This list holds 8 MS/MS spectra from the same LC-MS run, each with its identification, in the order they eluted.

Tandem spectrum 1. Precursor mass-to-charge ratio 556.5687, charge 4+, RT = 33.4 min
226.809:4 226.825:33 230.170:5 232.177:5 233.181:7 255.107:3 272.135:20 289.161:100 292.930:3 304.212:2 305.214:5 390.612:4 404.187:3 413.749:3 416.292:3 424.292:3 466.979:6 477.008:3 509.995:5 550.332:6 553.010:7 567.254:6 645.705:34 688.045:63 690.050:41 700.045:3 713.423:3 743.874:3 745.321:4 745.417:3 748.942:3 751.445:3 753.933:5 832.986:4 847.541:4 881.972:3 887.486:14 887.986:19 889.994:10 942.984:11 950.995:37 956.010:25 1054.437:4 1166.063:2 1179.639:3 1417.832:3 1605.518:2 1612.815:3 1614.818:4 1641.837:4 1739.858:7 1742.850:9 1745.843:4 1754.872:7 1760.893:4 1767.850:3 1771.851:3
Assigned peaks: {"y2 +NR": 289.161, "y3 +D": 404.187, "y4 +Y": 567.254, "y8": 1054.437, "y9++ +K[TMTpro]": 743.874, "b2+++ +[TMTpro]-K[TMTpro]K[TMTpro]": 390.612, "b3+++ +T": 424.292, "b4+++ +Q": 466.979, "b5+++ +E": 509.995, "b6+++ +E": 553.010, "b8+++ +YD": 645.705, "y2-NH3": 272.135, "cleaved tag": 305.214}
Best hit: [TMTpro]-K[TMTpro]K[TMTpro]TQEEYDNR (confidence 90%)
Formula: C78[13C]21H162N20[15N]6O30; Neutral mass: 2222.246 Da

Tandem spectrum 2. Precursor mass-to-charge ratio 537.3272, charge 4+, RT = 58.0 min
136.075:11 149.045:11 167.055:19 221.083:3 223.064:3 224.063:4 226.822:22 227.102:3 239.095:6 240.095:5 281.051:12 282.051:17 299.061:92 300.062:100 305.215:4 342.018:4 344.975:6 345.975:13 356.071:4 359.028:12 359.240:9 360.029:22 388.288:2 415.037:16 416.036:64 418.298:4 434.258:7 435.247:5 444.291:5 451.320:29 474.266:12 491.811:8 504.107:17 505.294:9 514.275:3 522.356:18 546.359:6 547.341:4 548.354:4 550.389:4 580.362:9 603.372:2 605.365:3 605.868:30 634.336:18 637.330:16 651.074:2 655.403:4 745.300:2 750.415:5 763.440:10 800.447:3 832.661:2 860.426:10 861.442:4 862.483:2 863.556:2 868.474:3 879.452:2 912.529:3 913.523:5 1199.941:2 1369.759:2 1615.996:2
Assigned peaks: {"y1 +K[TMTpro]": 451.320, "y2 +A": 522.356, "b4++": 491.811, "b5++ +I": 548.354, "b6++ +D": 605.868, "b7++ +V": 655.403, "b9++ +TD": 763.440, "cleaved tag": 305.215}
Best hit: [TMTpro]-K[TMTpro]TSGIDVTDVAK[TMTpro] (confidence 90%)
Formula: C76[13C]21H167N17[15N]6O29; Neutral mass: 2145.280 Da

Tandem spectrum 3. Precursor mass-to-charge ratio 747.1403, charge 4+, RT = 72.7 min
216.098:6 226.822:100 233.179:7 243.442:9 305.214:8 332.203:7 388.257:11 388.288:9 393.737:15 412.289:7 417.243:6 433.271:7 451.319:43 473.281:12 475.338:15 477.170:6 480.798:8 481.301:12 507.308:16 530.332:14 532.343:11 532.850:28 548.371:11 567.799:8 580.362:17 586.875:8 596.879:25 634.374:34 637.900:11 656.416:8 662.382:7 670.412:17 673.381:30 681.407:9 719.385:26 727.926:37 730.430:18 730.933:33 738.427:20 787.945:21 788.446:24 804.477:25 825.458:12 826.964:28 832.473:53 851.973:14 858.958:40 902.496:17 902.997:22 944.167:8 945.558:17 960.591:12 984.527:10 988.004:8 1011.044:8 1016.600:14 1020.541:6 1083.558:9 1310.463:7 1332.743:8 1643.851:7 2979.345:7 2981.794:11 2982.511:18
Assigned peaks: {"y1 +K[TMTpro]": 451.319, "y2 +E": 580.362, "y3 +T": 681.407, "y4 +G": 738.427, "y5 +S": 825.458, "y8 +GSN": 1083.558, "b3++ +[TMTpro]-K[TMTpro]LV": 475.338, "b4++ +D": 532.850, "b5++ +Q": 596.879, "b6++ +F": 670.412, "b7++ +D": 727.926, "b9++ +M[Oxidation]D": 858.958, "y3-H2O++": 332.203, "cleaved tag": 305.214}
Best hit: [TMTpro]-K[TMTpro]LVDQFDM[Oxidation]DWGSNSGTEK[TMTpro] (confidence 99%)
Formula: C112[13C]21H208N26[15N]6O42S; Neutral mass: 2984.532 Da

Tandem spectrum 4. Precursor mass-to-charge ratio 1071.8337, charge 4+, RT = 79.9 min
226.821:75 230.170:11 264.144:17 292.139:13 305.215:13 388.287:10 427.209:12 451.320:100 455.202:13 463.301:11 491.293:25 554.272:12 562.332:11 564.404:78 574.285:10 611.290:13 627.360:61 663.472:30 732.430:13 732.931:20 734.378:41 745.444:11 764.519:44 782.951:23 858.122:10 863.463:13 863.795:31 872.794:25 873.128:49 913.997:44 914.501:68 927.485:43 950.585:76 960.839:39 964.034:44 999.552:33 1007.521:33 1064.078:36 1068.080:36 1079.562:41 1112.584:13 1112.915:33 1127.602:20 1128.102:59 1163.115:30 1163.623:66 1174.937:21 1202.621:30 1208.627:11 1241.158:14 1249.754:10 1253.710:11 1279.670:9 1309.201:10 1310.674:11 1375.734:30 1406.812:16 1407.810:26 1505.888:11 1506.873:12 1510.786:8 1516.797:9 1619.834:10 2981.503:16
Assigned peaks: {"y1 +K[TMTpro]": 451.320, "y2 +I": 564.404, "y3 +V": 663.472, "y4 +T": 764.519, "y6 +GE": 950.585, "y11": 1406.812, "y12 +V": 1505.888, "b1 +[TMTpro]-W": 491.293, "b2 +A": 562.332, "b4 +GD": 734.378, "b6 +SK[TMTpro]": 1253.710, "b6++": 627.360, "b8++ +PL": 732.430, "b9++ +T": 782.951, "b11++ +FD": 913.997, "b15++": 1127.602, "b16++ +A": 1163.115, "b19+++ +PGH": 872.794, "a1": 463.301, "internal PGH": 292.139, "internal PGHY": 455.202, "internal PGHYV": 554.272, "internal PLTFD": 574.285, "internal PGHYVG": 611.290, "cleaved tag": 305.215, "b8++ 13C": 732.931, "b19+++ 13C": 873.128, "b11++ 13C": 914.501, "b16++ 13C": 1163.623, "y11 13C": 1407.810}
Best hit: [TMTpro]-WAGDSK[TMTpro]PLTFDVAEQAPGHYVGTAQVGETVIK[TMTpro] (confidence 99%)
Formula: C176[13C]21H306N42[15N]6O57; Neutral mass: 4283.306 Da

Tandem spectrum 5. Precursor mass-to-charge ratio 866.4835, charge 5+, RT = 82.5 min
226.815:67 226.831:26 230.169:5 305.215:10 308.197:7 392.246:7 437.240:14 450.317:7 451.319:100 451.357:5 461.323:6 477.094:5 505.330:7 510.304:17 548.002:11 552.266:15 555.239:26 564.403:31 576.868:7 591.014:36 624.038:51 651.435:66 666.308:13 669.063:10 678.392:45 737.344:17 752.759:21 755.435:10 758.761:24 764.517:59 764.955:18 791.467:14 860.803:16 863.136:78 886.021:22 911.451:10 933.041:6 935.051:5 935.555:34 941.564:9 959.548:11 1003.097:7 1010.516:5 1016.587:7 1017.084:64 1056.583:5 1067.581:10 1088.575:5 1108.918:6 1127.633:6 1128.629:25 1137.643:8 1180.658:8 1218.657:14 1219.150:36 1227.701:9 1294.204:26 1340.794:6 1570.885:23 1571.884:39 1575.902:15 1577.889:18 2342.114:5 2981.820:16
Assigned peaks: {"y1 +K[TMTpro]": 451.319, "y2 +I": 564.403, "y3 +S": 651.435, "y4 +L": 764.517, "b7": 959.548, "b9++ +K[TMTpro]H": 764.955, "b9+++": 510.304, "b10+++ +I": 548.002, "b11++ +E": 886.021, "b11+++": 591.014, "b12++ +V": 935.555, "b12+++": 624.038, "b13++ +Y": 1017.084, "b13+++": 678.392, "b16++ +PGS": 1137.643, "b16+++": 758.761, "b19++ +PTD": 1294.204, "b19+++": 863.136, "b16-H2O++": 1128.629, "internal PPL": 308.197, "internal PPLE": 437.240, "internal PPLED": 552.266, "internal PGSPTD": 555.239, "internal PPLEDN": 666.308, "cleaved tag": 305.215}
Best hit: [TMTpro]-AQGILGDK[TMTpro]HIEVYPGSPTDPPLEDNAQILSIK[TMTpro] (confidence 90%)
Formula: C176[13C]21H318N42[15N]6O59; Neutral mass: 4327.381 Da

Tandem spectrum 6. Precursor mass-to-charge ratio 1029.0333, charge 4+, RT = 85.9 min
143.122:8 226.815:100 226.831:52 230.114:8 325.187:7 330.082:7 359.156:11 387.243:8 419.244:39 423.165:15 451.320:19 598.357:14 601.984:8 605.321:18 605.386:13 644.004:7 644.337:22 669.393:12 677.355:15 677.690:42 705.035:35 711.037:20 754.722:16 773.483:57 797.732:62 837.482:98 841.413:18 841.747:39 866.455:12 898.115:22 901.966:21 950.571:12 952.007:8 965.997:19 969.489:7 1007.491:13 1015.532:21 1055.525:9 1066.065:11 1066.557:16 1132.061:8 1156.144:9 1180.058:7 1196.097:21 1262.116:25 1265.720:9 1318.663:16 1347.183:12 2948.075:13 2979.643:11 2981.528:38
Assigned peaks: {"y1 +K[TMTpro]": 451.320, "y2 +M[Oxidation]": 598.357, "y3 +A": 669.393, "y5 +PA": 837.482, "y5++": 419.244, "y6 +I": 950.571, "b4": 605.321, "b12++": 866.455, "b13++ +A": 901.966, "b14++ +Q": 965.997, "b14+++": 644.337, "b15++ +V": 1015.532, "b15+++": 677.355, "b16++ +T": 1066.065, "b16+++": 711.037, "b17+++ +M": 754.722, "b18++ +E": 1196.097, "b18+++": 797.732, "b19+++ +M": 841.413, "b21+++ +IG": 898.115, "b23+++ +LT": 969.489, "y5-CH4SO": 773.483, "y5-CH4SO++": 387.243, "y22-H2O++": 1347.183, "internal TQ": 230.114, "internal TQE": 359.156, "b19+++ 13C": 841.747}
Best hit: [TMTpro]-AGGDHGNK[TMTpro]GEEAAQVTMEMIGLTQEIPAAM[Oxidation]K[TMTpro] (confidence 99%)
Formula: C156[13C]21H293N41[15N]6O57S3; Neutral mass: 4112.104 Da

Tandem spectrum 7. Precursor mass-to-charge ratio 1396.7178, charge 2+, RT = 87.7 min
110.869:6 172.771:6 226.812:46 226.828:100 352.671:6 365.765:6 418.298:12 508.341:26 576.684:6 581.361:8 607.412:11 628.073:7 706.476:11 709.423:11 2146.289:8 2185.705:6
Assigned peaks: {"y2 +GK[TMTpro]": 508.341, "y3 +V": 607.412, "y4 +V": 706.476, "b1 +[TMTpro]-L": 418.298, "b2 +Y": 581.361, "b4 +GA": 709.423}
Best hit: [TMTpro]-LYGAGSDSGTFDYFTEAVVGK[TMTpro] (confidence 90%)
Formula: C115[13C]14H192N24[15N]4O40; Neutral mass: 2791.421 Da

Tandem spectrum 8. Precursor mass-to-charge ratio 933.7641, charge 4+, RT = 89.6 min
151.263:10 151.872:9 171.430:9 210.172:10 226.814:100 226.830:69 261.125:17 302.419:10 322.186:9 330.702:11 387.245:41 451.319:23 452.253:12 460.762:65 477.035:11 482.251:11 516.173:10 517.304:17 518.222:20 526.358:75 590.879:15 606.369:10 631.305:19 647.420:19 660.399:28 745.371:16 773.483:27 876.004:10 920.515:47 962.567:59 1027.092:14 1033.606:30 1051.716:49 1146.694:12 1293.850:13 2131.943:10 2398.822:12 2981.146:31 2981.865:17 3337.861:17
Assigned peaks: {"y1 +K[TMTpro]": 451.319, "y4 +PAK[TMTpro]": 1051.716, "y4++": 526.358, "y5++ +E": 590.879, "y6 +L": 1293.850, "y6++": 647.420, "y11++": 962.567, "y12++ +E": 1027.092, "b3 +[TMTpro]-QQV": 660.399, "b4 +L": 773.483, "b5 +M[Oxidation]": 920.515, "b6 +I": 1033.606, "b7 +L": 1146.694, "internal LM[Oxidation]": 261.125, "internal PYEQ": 518.222, "internal PYEQI": 631.305}
Best hit: [TMTpro]-QQVLM[Oxidation]ILESEGMEPYEQILEPAK[TMTpro]K[TMTpro] (confidence 90%)
Formula: C148[13C]21H278N32[15N]6O50S2; Neutral mass: 3731.027 Da

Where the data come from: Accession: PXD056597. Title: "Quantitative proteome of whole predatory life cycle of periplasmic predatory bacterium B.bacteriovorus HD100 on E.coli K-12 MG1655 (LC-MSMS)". The origin of the sample is Bdellovibrio bacteriovorus HD100. The peptides come from proteins digested with trypsin. The mass spectrometer was Orbitrap Fusion Lumos.